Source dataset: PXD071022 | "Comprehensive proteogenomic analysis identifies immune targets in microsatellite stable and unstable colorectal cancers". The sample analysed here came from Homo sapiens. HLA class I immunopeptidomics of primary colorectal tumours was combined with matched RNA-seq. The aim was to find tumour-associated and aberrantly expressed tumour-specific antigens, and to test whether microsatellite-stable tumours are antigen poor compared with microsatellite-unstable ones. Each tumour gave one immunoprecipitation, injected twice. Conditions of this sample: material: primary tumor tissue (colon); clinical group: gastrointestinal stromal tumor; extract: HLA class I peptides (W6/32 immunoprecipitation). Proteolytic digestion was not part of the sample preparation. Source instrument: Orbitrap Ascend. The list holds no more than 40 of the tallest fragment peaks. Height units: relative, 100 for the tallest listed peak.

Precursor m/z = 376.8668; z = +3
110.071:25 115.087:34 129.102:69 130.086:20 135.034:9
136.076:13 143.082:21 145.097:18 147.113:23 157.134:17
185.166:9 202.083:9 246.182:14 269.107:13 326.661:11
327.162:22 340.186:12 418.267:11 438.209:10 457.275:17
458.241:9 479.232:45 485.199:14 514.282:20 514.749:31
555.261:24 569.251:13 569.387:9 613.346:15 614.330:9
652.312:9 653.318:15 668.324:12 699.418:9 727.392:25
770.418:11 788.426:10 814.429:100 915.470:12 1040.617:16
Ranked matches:
1. AAATSNVHMVK (confident, 99%)
Monoisotopic mass: 1127.5757 Da | Precursor error: +2.5 ppm | Protein: KN motif and ankyrin repeat domain-containing protein 2 (KANK2, Q63ZY3)
Peak labels:
147.113: y1 +K
246.182: y2 +V
514.282: y4 +HM
613.346: y5 +V
727.392: y6 +N
814.429: y7 +S
915.470: y8 +T
458.241: y8²⁺
143.082: b2 +AA
129.102: y1-H2O
130.086: y1-NH3
115.087: a2
202.083: internal SN
269.107: internal HM
438.209: internal SNVH
110.071: H immonium